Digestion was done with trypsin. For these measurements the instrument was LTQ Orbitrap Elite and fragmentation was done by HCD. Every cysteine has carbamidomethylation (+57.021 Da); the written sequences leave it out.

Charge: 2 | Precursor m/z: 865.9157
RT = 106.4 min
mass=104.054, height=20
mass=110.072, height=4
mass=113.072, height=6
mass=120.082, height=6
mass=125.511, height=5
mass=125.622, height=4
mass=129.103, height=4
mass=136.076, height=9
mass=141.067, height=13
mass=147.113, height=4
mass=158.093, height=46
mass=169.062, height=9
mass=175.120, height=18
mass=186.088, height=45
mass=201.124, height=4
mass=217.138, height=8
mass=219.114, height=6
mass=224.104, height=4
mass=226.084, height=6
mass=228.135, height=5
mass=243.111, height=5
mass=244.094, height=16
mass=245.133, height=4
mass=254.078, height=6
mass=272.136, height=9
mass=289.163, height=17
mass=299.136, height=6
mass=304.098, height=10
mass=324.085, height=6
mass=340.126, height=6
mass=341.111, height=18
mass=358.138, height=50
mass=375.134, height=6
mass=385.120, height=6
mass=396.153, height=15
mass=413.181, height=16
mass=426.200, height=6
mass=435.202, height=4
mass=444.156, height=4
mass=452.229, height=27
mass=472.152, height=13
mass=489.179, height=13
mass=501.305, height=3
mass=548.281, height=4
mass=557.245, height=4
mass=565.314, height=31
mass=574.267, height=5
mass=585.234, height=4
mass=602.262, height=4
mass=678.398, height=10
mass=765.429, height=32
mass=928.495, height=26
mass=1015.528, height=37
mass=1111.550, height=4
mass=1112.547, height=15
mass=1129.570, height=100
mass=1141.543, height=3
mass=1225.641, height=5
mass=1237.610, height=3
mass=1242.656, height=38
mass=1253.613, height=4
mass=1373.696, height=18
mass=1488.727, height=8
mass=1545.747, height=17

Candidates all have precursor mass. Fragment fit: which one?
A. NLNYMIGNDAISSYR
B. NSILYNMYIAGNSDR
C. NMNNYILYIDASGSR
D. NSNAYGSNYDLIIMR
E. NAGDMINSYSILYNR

E.

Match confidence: secure, 99%
Assigned peaks: 104.05 imm(M), 136.08 imm(Y), 158.09 a2, 169.06 b2-17, 175.12 y1, 186.09 b2, 201.12 int(SI), 217.14 int(MI-28), 226.08 b3-17, 228.14 int(IN), 243.11 b3, 244.09 int(AGD), 245.13 int(MI), 272.14 y2-17, 289.16 y2, 304.10 int(GDM), 340.13 b4-18, 341.11 b4-17, 358.14 b4, 375.13 int(AGDM), 435.20 y3-17, 452.23 y3, 472.15 b5-17, 489.18 b5, 548.28 y4-17, 565.31 y4, 574.27 a6, 585.23 b6-17, 602.26 b6, 678.40 y5, 765.43 y6, 928.50 y7, 1015.53 y8, 1111.55 y9-18, 1112.55 y9-17, 1129.57 y9, 1242.66 y10, 1373.70 y11, 1488.73 y12, 1545.75 y13